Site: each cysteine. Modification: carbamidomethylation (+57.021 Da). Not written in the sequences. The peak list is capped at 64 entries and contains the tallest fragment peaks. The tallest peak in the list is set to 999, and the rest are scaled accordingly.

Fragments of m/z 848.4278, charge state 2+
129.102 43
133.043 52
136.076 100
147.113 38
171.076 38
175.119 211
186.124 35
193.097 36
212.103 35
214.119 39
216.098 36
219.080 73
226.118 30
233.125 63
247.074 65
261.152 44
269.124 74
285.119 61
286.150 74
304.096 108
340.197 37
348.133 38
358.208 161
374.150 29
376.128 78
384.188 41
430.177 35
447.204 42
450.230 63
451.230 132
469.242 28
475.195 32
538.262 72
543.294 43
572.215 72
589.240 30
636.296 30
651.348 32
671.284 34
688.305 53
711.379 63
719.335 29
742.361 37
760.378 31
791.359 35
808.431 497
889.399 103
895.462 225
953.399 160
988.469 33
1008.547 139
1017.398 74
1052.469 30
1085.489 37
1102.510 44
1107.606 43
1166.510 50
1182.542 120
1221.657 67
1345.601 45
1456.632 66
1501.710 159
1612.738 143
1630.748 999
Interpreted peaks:
y1	147.113
y2	261.152
y3	358.208
y5	543.294
y7	711.379
y8	808.431
y9	895.462
y10	1008.547
y11	1107.606
y12	1221.657
b3	216.098
b4	376.128
b5	475.195
b6	589.240
b7	688.305
y1-H2O	129.102
y3-H2O	340.197
y4-NH3	469.242
b6-NH3	572.215
b7-NH3	671.284
a4	348.133
a5	447.204
int(PAG)	226.118
int(CVN)	374.150
int(PPAGQ)	451.230
imm(C(cam))	133.043
Best hit: TGGCVNVISPPAGQPNK
Probability correct: 99%
PTMs: only the fixed ones
Molecular formula: C71H118N22O24S
Calculated monoisotopic mass: 1694.8410 Da
Matched intensity: 37%
Backbone bonds with an ion: 12 of 16
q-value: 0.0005
Order not shown by the fragments: T1-G3, P11-A12, G13-Q14

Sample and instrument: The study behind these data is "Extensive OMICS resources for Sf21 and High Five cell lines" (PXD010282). The study's record names Spodoptera frugiperda and Trichoplusia ni. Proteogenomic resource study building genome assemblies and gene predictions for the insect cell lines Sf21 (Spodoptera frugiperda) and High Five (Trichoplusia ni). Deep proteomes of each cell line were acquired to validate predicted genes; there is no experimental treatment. Recorded for this sample: strain: Sf21; material: cells; extract: tryptic peptides, high pH reversed-phase prefractionated; method: MaxQuant Andromeda peak list, HCD FTMS. enzyme=trypsin. These are deconvoluted peaks, so an ion of higher charge, the precursor included, can appear at its 1+ m/z.